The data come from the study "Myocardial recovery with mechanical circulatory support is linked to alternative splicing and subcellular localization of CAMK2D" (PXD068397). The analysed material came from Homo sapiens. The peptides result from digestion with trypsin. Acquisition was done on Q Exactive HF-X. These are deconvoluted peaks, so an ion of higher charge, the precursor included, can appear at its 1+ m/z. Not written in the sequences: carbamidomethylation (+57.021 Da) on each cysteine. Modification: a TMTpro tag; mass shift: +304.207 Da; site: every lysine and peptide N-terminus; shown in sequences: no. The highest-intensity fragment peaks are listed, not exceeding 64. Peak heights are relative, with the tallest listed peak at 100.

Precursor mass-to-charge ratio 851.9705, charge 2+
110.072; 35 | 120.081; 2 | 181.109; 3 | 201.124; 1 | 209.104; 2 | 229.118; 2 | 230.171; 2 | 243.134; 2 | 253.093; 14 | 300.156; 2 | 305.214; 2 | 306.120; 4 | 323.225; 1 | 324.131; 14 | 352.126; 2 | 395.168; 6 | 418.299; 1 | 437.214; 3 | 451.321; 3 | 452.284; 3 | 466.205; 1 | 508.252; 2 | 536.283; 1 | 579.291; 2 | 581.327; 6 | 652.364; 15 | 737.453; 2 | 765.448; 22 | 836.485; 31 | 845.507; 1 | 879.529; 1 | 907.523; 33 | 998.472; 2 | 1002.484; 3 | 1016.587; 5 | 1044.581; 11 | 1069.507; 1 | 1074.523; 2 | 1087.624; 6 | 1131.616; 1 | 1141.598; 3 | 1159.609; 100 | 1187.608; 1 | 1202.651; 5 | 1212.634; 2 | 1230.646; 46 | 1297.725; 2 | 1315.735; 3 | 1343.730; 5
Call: FEALAAHDALVEL
How sure: high
Mods: only the fixed ones; Calculated monoisotopic mass: 1701.9262 Da; Share of listed intensity explained: 91%; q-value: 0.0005; Species: Homo sapiens; Measured neutral mass: 1701.926 Da; Residues whose order the peaks leave open: V11-L13
Annotated peaks: 1159.609 = b8, 1230.646 = b9, 110.072 = H immonium, 907.523 = b6, 836.485 = b5, 765.448 = b4, 652.364 = b3, 324.131 = int. AHD, 253.093 = int. HD, 1044.581 = b7, 395.168 = int. AAHD, 581.327 = b2, 1202.651 = a9, 1343.730 = b10, 1016.587 = a7, 452.284 = b1, 1141.598 = b8-H2O, 437.214 = int. HDAL, 181.109 = int. AH-CO, 1315.735 = a10, 209.104 = int. AH, 305.214 = whole tag, 737.453 = a4, 243.134 = y2-H2O, 1212.634 = b9-H2O, 300.156 = int. DAL, 120.081 = F immonium, 229.118 = int. VE, 1131.616 = a8, 879.529 = a6, 201.124 = int. VE-CO